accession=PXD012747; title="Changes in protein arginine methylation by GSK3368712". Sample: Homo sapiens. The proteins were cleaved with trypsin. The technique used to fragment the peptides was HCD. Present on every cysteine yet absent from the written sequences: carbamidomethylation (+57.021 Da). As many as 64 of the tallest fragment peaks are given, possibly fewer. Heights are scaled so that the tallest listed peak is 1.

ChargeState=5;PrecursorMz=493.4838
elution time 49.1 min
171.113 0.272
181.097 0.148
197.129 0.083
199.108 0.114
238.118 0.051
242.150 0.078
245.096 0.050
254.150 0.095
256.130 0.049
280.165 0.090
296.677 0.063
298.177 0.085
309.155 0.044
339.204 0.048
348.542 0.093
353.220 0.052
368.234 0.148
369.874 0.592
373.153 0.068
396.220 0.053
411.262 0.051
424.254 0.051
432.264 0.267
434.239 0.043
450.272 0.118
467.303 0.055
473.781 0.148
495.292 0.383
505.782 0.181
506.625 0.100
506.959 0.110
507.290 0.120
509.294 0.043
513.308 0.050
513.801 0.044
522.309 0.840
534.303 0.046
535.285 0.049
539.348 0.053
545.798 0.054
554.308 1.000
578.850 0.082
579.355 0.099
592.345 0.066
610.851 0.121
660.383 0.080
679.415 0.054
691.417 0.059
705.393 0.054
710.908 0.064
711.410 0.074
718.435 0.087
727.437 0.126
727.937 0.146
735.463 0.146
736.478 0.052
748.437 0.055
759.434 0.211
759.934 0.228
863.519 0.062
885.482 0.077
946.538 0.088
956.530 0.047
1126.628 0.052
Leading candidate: VAAPVGPVGPTPTVLPM[Oxidation]GAPVPR[Methyl]PR
Confidence: 0.90
Also possible: VAAPVGPVGPTPTVLPM[Oxidation]GAPVPRPR[Methyl] (0.10)
Calculated monoisotopic mass: 2462.3832 Da; Precursor error: -0.2 ppm; Cleavages seen: 15 of 24; Species: Homo sapiens; Precursor neutral mass: 2462.383 Da
Annotation under the best match: 735.463 (y6) | 368.234 (y6^2) | 863.519 (y8) | 432.264 (y8^2) | 505.782 (y9^2) | 554.308 (y10^2) | 369.874 (y10^3) | 610.851 (y11^2) | 660.383 (y12^2) | 710.908 (y13^2) | 759.434 (y14^2) | 506.625 (y14^3) | 171.113 (b2) | 242.150 (b3) | 339.204 (b4) | 495.292 (b6) | 592.345 (b7) | 691.417 (b8) | 748.437 (b9) | 946.538 (b11) | 718.435 (y6-NH3) | 473.781 (y9-CH4SO^2) | 522.309 (y10-CH4SO^2) | 545.798 (y10-NH3^2) | 578.850 (y11-CH4SO^2) | 727.437 (y14-CH4SO^2) | 1126.628 (b13-H2O) | 181.097 (int(PT-H2O)) | 197.129 (int(PV)) | 199.108 (int(PT)) | 238.118 (int(GPT-H2O)) | 245.096 (int(PM[Oxidation])) | 254.150 (int(PVG)) | 256.130 (int(GPT)) | 280.165 (int(PTV-H2O)) | 298.177 (int(PTV)) | 353.220 (int(VGPV)) | 373.153 (int(PM[Oxidation]GA)) | 411.262 (int(PTVL)) | 450.272 (int(PVGPV)) | 507.290 (int(PVGPVG)) | 506.959 (y14^3 isotope) | 579.355 (y11-CH4SO^2 isotope) | 711.410 (y13^2 isotope) | 727.937 (y14-CH4SO^2 isotope) | 759.934 (y14^2 isotope)